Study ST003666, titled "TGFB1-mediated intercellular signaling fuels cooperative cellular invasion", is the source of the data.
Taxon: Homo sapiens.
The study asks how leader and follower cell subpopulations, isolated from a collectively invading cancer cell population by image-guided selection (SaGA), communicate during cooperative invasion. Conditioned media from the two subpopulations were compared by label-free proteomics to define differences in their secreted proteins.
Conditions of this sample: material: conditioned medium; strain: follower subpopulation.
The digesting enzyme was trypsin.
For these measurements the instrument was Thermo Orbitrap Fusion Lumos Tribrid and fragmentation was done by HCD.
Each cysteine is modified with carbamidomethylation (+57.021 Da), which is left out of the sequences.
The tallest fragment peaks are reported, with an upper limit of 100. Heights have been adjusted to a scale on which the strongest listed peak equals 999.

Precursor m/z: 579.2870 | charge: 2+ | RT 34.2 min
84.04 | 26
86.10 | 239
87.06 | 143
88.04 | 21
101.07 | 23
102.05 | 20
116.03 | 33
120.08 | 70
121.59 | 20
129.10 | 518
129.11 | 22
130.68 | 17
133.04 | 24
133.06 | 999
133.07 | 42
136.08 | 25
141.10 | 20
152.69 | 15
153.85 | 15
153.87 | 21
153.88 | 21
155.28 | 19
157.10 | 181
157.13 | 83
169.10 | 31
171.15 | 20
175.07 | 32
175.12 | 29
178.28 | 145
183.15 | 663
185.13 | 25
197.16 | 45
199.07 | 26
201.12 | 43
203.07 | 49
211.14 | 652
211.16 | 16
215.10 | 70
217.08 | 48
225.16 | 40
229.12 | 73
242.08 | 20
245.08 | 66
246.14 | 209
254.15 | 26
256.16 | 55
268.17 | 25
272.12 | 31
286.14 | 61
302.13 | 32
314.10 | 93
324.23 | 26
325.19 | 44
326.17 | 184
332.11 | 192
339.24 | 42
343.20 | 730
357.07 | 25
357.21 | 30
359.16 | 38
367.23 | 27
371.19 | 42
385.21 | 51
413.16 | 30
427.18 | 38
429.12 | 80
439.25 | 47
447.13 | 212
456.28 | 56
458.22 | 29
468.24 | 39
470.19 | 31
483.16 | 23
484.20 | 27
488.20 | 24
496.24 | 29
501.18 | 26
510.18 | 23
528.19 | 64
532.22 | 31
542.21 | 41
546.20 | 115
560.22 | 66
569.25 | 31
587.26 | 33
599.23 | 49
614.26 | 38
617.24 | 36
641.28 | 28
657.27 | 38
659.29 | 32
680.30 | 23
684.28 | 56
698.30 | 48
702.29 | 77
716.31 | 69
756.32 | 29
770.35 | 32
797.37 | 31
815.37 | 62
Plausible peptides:
1. GVVDSEDLPLN - 75%
2. GVVDSEDIPLN - 20%
Mass alone cannot separate the I and L versions.
Fragment annotation (best match): 84.04: imm(E-H2O), 86.10: imm(L/I), 87.06: imm(N), 88.04: imm(D), 102.05: imm(E), 116.03: y1-NH3, 129.10: a2, 133.06: y1, 157.10: b2, 175.07: internal DS-CO, 183.15: internal LP-CO, 199.07: internal SE-H2O, 203.07: internal DS, 211.14: internal LP, 215.10: internal VD, 217.08: internal SE, 229.12: y2-NH3, 245.08: internal ED, 246.14: y2, 256.16: b3, 302.13: internal VDS, 314.10: internal DSE-H2O, 324.23: internal LPL, 325.19: y3-H2O, 326.17: y3-NH3, 332.11: internal DSE, 343.20: y3, 371.19: b4, 439.25: y4-NH3, 447.13: internal DSED, 456.28: y4, 569.25: b6-H2O, 587.26: b6, 684.28: b7-H2O, 702.29: b7, 770.35: y7-NH3, 797.37: b8-H2O, 815.37: b8